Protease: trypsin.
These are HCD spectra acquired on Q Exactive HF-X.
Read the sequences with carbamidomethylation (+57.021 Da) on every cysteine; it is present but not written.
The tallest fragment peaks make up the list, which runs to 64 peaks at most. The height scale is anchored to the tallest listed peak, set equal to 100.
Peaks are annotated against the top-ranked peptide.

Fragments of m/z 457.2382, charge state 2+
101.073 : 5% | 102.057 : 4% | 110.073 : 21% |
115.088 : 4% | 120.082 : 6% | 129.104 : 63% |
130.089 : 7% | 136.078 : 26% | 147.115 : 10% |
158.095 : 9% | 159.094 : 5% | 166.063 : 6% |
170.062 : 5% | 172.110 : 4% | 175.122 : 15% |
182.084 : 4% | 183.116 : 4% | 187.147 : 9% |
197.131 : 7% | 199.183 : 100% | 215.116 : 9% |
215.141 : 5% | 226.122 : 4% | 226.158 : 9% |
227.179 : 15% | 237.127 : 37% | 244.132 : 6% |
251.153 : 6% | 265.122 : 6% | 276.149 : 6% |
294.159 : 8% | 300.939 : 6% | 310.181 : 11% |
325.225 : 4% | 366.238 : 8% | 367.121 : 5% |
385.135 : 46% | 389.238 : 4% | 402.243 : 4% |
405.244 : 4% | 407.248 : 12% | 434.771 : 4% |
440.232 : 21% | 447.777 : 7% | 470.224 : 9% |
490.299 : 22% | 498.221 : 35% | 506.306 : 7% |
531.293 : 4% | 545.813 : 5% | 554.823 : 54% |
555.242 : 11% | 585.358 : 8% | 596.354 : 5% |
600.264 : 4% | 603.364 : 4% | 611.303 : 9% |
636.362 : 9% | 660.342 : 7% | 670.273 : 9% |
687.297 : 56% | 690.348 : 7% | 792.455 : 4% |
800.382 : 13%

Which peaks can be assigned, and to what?
199.18: a2; 687.30: y6; 385.14: internal-SCH; 498.22: internal-ISCH; 440.23: y4; 110.07: H immonium; 227.18: b2; 800.38: y7; 670.27: y6-17; 611.30: b5; 367.12: internal-SCH-18; 600.26: y5

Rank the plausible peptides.
IISCHIGN
Match probability: 90%
Other contenders: LISCHLGN, 5%
The sequence fits with Ile and with Leu.

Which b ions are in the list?
b2 and b5.

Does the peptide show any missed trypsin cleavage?
It has none.

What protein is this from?
Acetate kinase (ackA, A0A1D2LLN0, Brochothrix thermosphacta), residues 203 to 210 (other genes whose proteins hold it: 1).